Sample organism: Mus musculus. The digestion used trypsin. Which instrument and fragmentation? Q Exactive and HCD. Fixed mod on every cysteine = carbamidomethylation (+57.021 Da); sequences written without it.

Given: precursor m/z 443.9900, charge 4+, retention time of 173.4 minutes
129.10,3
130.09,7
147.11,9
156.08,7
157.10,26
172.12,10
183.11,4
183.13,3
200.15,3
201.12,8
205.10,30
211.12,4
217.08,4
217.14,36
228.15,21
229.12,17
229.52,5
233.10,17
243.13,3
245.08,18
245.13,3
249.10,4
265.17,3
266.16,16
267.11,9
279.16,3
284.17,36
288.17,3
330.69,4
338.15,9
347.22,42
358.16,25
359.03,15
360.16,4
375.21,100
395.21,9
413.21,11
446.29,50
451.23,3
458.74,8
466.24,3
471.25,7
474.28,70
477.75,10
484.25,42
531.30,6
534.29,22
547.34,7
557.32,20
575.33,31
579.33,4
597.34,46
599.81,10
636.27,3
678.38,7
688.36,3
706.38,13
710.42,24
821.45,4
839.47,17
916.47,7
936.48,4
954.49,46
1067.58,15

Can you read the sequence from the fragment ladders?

From precursor m/z 443.9900 and charge 4+, the neutral mass comes to 1771.931 Da.

Beginning at water plus a proton (19.018), read the y ions from the C-terminus:
y1 147.11: +128.09 = K
y2 284.17: +137.06 = H
y3 413.21: +129.04 = E
y4 484.25: +71.04 = A
y5 597.34: +113.09 = L/I
y6 710.42: +113.08 = L/I
y7 839.47: +129.05 = E
y8 954.49: +115.02 = D
y9 1067.58: +113.09 = L/I
Gap between the last y ion and the whole peptide (MH+): 705.36 = a gap, not read here

b series, read from the N-terminus, beginning at a proton (1.007):
b2 228.15: +227.14 = perhaps A + R, or L/I + N, or Q + V (order unknown)
b3 375.21: +147.06 = F
b4 474.28: +99.07 = V
b5 575.33: +101.05 = T
b6 706.38: +131.05 = M

Reading, N- to C-terminus: {227.14}FVTMLDELLAEHK (unresolved stretches are given as masses). Read L as L or I.

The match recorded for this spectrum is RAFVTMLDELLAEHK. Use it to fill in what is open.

Gap 227.14 -> RA (227.138)
The peptide's calculated mass is 1771.929 Da.

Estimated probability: 0.99
Annotated peaks: {"147.11": "y1", "284.17": "y2", "413.21": "y3", "484.25": "y4", "597.34": "y5", "710.42": "y6", "839.47": "y7", "954.49": "y8", "477.75": "y8^2+", "1067.58": "y9", "534.29": "y9^2+", "599.81": "y10^2+", "228.15": "b2", "375.21": "b3", "474.28": "b4", "575.33": "b5", "288.17": "b5^2+", "706.38": "b6", "129.10": "y1-H2O", "130.09": "y1-NH3", "266.16": "y2-H2O", "395.21": "y3-H2O", "466.24": "y4-H2O", "579.33": "y5-H2O", "821.45": "y7-H2O", "936.48": "y8-H2O", "211.12": "b2-NH3", "557.32": "b5-H2O", "279.16": "b5-H2O^2+", "688.36": "b6-H2O", "916.47": "b8-H2O", "458.74": "b8-H2O^2+", "200.15": "a2", "347.22": "a3", "446.29": "a4", "547.34": "a5", "678.38": "a6", "183.11": "internal VT-H2O", "201.12": "internal VT", "205.10": "internal TM-CO", "217.08": "internal DE-CO", "217.14": "internal ML-CO", "229.12": "internal LD", "233.10": "internal TM", "243.13": "internal EL", "245.08": "internal DE", "245.13": "internal ML", "249.10": "internal EH-H2O", "267.11": "internal EH", "338.15": "internal AEH", "358.16": "internal LDE", "360.16": "internal MLD", "451.23": "internal LAEH", "471.25": "internal LDEL"}